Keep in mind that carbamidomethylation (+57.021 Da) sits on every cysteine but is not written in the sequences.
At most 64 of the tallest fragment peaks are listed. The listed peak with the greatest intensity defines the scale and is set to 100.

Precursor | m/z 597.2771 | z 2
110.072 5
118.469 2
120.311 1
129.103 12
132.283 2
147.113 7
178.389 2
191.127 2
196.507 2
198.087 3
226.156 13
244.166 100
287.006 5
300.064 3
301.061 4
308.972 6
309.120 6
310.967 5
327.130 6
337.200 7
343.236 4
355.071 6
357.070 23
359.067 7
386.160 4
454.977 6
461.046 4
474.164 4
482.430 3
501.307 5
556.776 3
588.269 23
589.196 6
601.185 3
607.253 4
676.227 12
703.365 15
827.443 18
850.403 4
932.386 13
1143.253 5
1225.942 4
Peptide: QSQM[+15.9949]DSSAVPK (firm)
Mods: oxidation on M4 | Calculated mass: 1192.5394 Da | Intensity explained: 62% | Bond coverage: 6 of 10 | Protein's organism: Homo sapiens
Fragment matches:
129.103 y1-H2O
147.113 y1
198.087 b2-H2O
226.156 y2-H2O
244.166 y2
327.130 b3-NH3
343.236 y3
474.164 b4-NH3
501.307 y5
588.269 precursor-H2O²⁺
589.196 b5-NH3
676.227 b6-NH3
703.365 y7
850.403 y8
932.386 b9-H2O

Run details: Species of origin: Homo sapiens. The protease here was trypsin. Fragment ions were generated by HCD.